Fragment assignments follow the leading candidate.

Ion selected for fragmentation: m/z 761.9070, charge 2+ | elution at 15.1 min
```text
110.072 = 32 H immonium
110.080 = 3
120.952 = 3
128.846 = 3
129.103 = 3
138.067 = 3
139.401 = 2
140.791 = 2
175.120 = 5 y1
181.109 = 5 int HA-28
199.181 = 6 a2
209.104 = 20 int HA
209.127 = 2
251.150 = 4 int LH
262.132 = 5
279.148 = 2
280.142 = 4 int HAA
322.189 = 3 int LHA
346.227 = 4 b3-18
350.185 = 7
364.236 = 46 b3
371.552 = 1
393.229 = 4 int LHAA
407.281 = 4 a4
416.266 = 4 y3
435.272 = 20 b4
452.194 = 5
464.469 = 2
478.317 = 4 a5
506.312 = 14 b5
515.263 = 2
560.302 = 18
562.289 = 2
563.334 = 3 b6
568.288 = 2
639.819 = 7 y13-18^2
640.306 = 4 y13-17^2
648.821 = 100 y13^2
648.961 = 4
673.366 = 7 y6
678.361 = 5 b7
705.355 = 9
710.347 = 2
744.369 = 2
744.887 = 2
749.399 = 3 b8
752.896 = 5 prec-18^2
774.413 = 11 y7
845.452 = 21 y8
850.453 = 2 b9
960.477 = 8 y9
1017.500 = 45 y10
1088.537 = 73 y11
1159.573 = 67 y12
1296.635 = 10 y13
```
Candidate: ILHAAGDATGAEIQR (near certain)
Theoretical neutral mass: 1521.7900 Da
Precursor error: +6.2 ppm
Intensity explained: 87%
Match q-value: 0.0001
Neutral mass: 1521.799 Da
Residues the ladder does not order: G10-E12, I13-Q14

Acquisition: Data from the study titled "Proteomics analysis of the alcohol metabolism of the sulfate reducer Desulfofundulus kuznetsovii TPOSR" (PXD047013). organism=Desulfofundulus sp. TPOSR. The sample: strain: TPOSR (DSM 110707); genome: GCF_011393055.1; material: cells; treatment: lactate (20 mM) as electron donor; time: mid-exponential phase. Peptides were produced with trypsin as the protease. Run on Orbitrap Exploris 480, fragmented with HCD.